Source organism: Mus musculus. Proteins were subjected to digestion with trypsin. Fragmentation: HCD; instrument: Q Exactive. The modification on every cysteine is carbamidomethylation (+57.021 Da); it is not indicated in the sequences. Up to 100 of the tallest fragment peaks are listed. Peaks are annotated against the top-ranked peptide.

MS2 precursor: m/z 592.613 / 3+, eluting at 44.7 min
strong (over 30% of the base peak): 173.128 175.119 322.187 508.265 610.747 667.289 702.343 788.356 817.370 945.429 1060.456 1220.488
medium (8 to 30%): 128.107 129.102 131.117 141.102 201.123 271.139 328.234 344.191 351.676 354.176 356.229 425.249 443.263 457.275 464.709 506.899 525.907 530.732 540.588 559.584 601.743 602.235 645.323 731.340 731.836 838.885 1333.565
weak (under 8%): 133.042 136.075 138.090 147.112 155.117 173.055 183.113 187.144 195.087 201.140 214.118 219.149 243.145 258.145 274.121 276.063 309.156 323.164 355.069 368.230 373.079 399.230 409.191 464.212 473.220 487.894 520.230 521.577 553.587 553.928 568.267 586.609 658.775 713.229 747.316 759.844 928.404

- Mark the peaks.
  * 175.12 = y1
* 322.19 = y2
* 508.27 = y3
* 645.32 = y4
* 323.16 = y4^2+
* 702.34 = y5
* 351.68 = y5^2+
* 817.37 = y6
* 409.19 = y6^2+
* 945.43 = y7
* 473.22 = y7^2+
* 1060.46 = y8
* 530.73 = y8^2+
* 1220.49 = y9
* 610.75 = y9^2+
* 1333.57 = y10
* 667.29 = y10^2+
* 788.36 = y11^2+
* 525.91 = y11^3+
* 838.89 = y12^2+
* 201.12 = b2
* 443.26 = b3
* 928.40 = y7-NH3
* 464.21 = y7-H2O^2+
* 464.71 = y7-NH3^2+
* 601.74 = y9-H2O^2+
* 602.24 = y9-NH3^2+
* 658.78 = y10-NH3^2+
* 183.11 = b2-H2O
* 425.25 = b3-H2O
* 173.13 = a2
* 586.61 = precursor-H2O^3+
* 173.06 = int DG
* 195.09 = int GH
* 274.12 = int IC
* 276.06 = int CD
* 328.23 = int K[GG]I-CO
* 344.19 = int TK[GG]
* 356.23 = int K[GG]I
* 457.28 = int TK[GG]I
* 133.04 = immonium C(cam)

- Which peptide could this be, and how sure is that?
  VTK[GG]ICDQDGHWFR
Conf.: high
Alternative assignments: none close